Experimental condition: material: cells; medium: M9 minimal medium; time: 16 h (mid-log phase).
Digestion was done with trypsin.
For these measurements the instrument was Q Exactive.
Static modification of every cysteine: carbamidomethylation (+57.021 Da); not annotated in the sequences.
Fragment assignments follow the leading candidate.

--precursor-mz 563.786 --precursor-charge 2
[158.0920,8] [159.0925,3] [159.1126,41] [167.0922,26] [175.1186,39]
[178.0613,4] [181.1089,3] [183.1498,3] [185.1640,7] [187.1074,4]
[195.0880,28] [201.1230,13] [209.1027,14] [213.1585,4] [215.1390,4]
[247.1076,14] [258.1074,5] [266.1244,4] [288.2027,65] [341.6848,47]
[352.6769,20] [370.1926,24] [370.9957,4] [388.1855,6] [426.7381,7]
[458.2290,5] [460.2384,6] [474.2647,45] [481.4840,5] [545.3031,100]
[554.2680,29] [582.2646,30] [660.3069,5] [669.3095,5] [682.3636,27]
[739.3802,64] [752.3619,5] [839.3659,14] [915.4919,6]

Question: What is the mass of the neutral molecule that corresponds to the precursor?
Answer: 1125.557 Da. Working: subtract the proton mass 1.00728 from the m/z, then multiply by 2.

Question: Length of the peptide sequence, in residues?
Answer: 10 residues in total.

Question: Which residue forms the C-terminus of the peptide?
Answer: Residue: arginine (R).

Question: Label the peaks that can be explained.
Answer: y1-17 (158.09) | int. GH-28 (167.09) | y1 (175.12) | int. HA-28 (181.11) | int. GH (195.09) | int. HA (209.10) | a2 (247.11) | int. AGE (258.11) | int. GHA (266.12) | y2 (288.20) | y6(2+) (341.68) | y7(2+) (370.19) | b3 (388.19) | y8(2+) (426.74) | y4 (474.26) | y5 (545.30) | a5 (554.27) | b5 (582.26) | y6 (682.36) | y7 (739.38) | b8 (839.37)

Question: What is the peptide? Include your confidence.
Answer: [-17.0265]-QYIGHAGELR
Estimated probability: 99%

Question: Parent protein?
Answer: Protein PilJ (pilJ, P42257), residues 49 to 58.

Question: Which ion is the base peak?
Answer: Identity of m/z 545.3031: y5 - the last 5 residues (AGELR), charge 1+.

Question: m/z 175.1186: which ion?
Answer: What appears at m/z 175.1186 is y1, namely the last residue (R), charge 1+.

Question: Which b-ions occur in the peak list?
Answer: b3, b5 and b8.